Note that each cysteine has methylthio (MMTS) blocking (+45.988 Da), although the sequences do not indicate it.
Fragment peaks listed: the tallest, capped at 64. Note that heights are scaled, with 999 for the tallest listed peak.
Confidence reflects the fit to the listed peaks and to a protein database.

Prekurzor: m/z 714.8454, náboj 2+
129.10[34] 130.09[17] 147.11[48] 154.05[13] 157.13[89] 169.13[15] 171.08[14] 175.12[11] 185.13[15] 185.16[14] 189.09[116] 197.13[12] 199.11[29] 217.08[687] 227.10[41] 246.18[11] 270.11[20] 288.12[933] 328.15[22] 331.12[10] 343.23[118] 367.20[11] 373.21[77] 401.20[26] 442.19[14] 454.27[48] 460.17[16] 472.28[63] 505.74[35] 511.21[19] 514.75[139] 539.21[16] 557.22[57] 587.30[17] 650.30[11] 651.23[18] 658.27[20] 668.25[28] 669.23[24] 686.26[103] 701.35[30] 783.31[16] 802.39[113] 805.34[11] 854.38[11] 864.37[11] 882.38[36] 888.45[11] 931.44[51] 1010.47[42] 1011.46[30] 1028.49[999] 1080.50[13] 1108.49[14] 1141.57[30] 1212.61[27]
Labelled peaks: 147.11 y(1), 246.18 y(2), 343.23 y(3), 472.28 y(4), 587.30 y(5), 701.35 y(6), 802.39 y(7), 931.44 y(8), 1028.49 y(9), 514.75 y(9)++, 1141.57 y(10), 1212.61 y(11), 217.08 b(2), 288.12 b(3), 401.20 b(4), 129.10 y(1)-H2O, 130.09 y(1)-NH3, 454.27 y(4)-H2O, 1010.47 y(9)-H2O, 1011.46 y(9)-NH3, 505.74 y(9)-H2O++, 270.11 b(3)-H2O, 189.09 a(2), 373.21 a(4), 157.13 int. AI-CO, 169.13 int. PV-CO, 185.13 int. AI, 197.13 int. PV, 199.11 int. PE-CO, 227.10 int. PE, 328.15 int. PET, 331.12 int. TND, 442.19 int. PETN, 460.17 int. ETND, 557.22 int. PETND, 686.26 int. PETNDE
Shortlist: {"SEAIPETNDEPVK": 0.99}
Modified residues: none
Theoretical neutral mass: 1427.6780 Da
Precursor error: -1.2 ppm
Explained intensity: 93%
Cleavages seen: 11 of 12
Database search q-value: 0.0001
Precursor neutral mass: 1427.676 Da
Order not shown by the fragments: S1-E2

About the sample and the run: The sample comes from Marchantia polymorpha. Enzyme: trypsin. Fragmentation was carried out by HCD, with Orbitrap Exploris 480 as the instrument.